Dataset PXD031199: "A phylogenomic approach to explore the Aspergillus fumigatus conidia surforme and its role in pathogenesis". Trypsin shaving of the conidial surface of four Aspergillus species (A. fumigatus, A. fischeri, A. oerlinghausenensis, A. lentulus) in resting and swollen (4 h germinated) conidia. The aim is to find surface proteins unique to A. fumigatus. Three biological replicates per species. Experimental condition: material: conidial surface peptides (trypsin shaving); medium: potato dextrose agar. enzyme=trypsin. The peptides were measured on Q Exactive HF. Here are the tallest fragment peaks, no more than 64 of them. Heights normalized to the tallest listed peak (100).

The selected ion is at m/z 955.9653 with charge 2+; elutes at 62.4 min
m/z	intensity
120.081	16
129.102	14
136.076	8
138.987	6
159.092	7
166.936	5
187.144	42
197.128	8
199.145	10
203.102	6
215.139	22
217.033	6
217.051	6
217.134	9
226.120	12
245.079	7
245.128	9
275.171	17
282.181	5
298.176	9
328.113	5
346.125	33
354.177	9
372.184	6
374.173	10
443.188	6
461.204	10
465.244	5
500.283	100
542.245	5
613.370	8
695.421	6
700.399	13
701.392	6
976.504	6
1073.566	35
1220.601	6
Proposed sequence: TLTEDMFPFESLPQGAK
Estimated probability: 90%
Next best: none close
Modified residues: none
Chemical formula: C86H131N19O28S
Calculated mass: 1909.9132 Da
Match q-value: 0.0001
Observed mass: 1909.916 Da
Order taken from the database: T1-L2, T3-F7, F9-E10, P13-Q14, G15-K17
Matched peaks: 275.171 y3 | 500.283 y5 | 613.370 y6 | 700.399 y7 | 976.504 y9 | 1073.566 y10 | 215.139 b2 | 129.102 y1-H2O | 197.128 b2-H2O | 298.176 b3-H2O | 542.245 b5-H2O | 187.144 a2 | 217.134 internal FP-CO | 226.120 internal PQ | 245.079 internal ED | 245.128 internal FP | 328.113 internal TED-H2O | 346.125 internal TED | 354.177 internal PQGA | 374.173 internal PFE | 461.204 internal PFES | 120.081 imm F